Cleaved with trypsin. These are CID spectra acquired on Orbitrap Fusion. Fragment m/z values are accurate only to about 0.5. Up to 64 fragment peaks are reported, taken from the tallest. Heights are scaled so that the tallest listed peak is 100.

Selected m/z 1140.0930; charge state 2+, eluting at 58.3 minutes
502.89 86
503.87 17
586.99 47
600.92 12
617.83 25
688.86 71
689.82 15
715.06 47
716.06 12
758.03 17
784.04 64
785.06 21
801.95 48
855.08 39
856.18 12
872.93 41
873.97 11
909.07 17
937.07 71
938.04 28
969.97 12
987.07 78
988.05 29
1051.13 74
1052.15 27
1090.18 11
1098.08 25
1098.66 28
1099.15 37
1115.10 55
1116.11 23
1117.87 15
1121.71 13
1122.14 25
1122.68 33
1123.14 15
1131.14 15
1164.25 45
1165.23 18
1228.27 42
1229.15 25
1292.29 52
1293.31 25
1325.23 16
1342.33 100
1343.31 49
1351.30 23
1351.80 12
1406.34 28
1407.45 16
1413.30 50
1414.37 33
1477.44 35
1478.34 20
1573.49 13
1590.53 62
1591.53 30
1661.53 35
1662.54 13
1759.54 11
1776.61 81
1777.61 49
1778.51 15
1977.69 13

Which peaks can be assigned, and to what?
y4 (502.89), y4+i (503.87), b1 (586.99), y5-17 (600.92), y5 (617.83), y6 (688.86), y6+i (689.82), b2 (715.06), b2+i (716.06), y7-18 (784.04), y7-18+i (785.06), y7 (801.95), a4 (909.07), b4 (937.07), b4+i (938.04), y9-17 (969.97), y9 (987.07), y9+i (988.05), b5 (1051.13), b5+i (1052.15), y10-17 (1098.08), y10 (1115.10), y10+i (1116.11), b6 (1164.25), b6+i (1165.23), y11 (1228.27), y11+i (1229.15), b7 (1292.29), b7+i (1293.31), y12-17 (1325.23), y12 (1342.33), y12+i (1343.31), b8 (1406.34), b8+i (1407.45), y13 (1413.30), y13+i (1414.37), b9 (1477.44), b9+i (1478.34), b10-17 (1573.49), b10 (1590.53), b10+i (1591.53), b11 (1661.53), b11+i (1662.54), b12-17 (1759.54), b12 (1776.61), b12+i (1777.61)

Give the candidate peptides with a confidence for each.
(+229.16)-K(+229.16)QC(+47.98)ANLQNAIADAEQR - highly likely

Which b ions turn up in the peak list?
b1, b2, b4, b5, b6, b7, b8, b9, b10, b11 and b12.

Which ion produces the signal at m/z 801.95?
m/z 801.95 is labelled y7, which refers to the last 7 residues (IADAEQR), charge 1+.

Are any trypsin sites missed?
n = 1; after K1.